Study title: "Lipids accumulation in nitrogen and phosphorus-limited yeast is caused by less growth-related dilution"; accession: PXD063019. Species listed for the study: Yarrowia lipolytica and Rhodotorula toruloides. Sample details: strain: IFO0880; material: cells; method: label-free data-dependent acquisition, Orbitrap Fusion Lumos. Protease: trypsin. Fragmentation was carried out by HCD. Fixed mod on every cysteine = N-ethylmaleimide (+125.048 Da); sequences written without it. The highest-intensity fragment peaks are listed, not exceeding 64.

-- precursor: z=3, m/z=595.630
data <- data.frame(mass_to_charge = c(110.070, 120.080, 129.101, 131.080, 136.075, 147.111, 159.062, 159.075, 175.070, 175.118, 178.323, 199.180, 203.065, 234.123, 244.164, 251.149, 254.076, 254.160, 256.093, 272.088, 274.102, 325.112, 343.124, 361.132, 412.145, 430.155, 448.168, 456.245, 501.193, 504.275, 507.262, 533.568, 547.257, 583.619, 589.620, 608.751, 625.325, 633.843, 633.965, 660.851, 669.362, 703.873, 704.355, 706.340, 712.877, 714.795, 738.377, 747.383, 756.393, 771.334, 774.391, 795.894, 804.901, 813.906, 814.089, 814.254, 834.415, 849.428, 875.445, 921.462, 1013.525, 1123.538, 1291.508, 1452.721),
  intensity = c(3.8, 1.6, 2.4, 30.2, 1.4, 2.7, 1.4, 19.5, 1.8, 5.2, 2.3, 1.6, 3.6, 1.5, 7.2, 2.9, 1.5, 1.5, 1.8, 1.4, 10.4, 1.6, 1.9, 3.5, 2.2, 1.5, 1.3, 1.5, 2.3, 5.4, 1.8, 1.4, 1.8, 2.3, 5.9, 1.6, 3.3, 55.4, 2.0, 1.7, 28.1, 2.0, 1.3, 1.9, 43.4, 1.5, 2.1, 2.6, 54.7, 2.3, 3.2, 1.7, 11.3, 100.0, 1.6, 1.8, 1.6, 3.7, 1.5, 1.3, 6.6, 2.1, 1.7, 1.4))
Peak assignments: y1 at 175.12 | y4 at 504.28 | y6 at 706.34 | y9 at 1013.53 | y9²⁺ at 507.26 | y11²⁺ at 633.84 | y12²⁺ at 669.36 | y13²⁺ at 712.88 | y14²⁺ at 756.39 | y15²⁺ at 813.91 | y16²⁺ at 849.43 | b2 at 159.08 | b3 at 274.10 | b4 at 361.13 | b5 at 448.17 | y11-NH3²⁺ at 625.33 | y12-NH3²⁺ at 660.85 | y13-H2O²⁺ at 703.87 | y13-NH3²⁺ at 704.36 | y14-H2O²⁺ at 747.38 | y15-H2O²⁺ at 804.90 | b3-H2O at 256.09 | b4-H2O at 343.12 | b5-H2O at 430.16 | b6-H2O at 501.19 | a2 at 131.08 | precursor-H2O³⁺ at 589.62 | SS internal at 175.07 | DS internal at 203.07 | PR internal at 254.16
Ranked matches:
1. SADSSAPRPPLSDLTDR (confidence 0.99)
PTMs: none | Monoisotopic mass: 1783.8701 Da | Intensity explained: 86% | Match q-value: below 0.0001 | Measured neutral mass: 1783.868 Da | Cleavage: one end was not made by the enzyme